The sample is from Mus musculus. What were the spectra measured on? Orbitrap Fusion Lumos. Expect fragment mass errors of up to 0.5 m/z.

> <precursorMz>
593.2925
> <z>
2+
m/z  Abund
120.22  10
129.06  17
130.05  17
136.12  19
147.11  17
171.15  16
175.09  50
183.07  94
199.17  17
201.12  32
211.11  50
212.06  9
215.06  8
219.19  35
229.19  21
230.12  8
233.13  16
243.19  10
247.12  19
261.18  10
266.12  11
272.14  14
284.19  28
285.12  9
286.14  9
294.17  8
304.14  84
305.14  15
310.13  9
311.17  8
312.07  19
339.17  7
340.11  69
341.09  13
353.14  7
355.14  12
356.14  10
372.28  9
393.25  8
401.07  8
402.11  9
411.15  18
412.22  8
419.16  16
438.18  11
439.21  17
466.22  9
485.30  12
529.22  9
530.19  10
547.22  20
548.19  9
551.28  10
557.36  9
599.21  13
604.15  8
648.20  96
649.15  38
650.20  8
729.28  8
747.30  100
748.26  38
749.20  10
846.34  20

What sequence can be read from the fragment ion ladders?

The 2+ precursor at m/z 593.2925 corresponds to a neutral mass of 1184.570 Da.

y fragments, read from the C-terminus, starting with one water and one proton (19.018):
y1 175.09: +156.07 = R
y2 304.14: +129.05 = E
y3 419.16: +115.02 = D
y4 547.22: +128.06 = K/Q
y5 648.20: +100.98 = T
y6 747.30: +99.10 = V
y7 846.34: +99.04 = V
Step from the final y ion to the whole peptide (MH+): 339.24 = unidentified residues

The b ions, taken from the N-terminus, build up from a proton (1.007):
b2 211.11: +210.10 = possibly L/I + P (order not shown)
b3 340.11: +129.00 = E
b4 439.21: +99.10 = V

Sequence with mass gaps: [210.10 Da]EVVT(K/Q)DER.

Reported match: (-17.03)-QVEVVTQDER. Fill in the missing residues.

- (-17.03)-QV: calculated 210.100, observed 210.10
The whole peptide comes to 1184.567 Da, against 1184.570 measured.

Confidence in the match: near certain
Interpreted peaks: y6 747.30, y5 648.20, a2 183.07, y2 304.14, b3 340.11, y1 175.09, b2 211.11, y5 iso1 649.15, y6 iso1 748.26, y4 547.22, y7 846.34, a3 312.07, a4 411.15, b4 439.21, y3 419.16, y4-NH3 530.19, y2-H2O 286.14, y3-NH3 402.11, y4 iso1 548.19, y6-H2O 729.28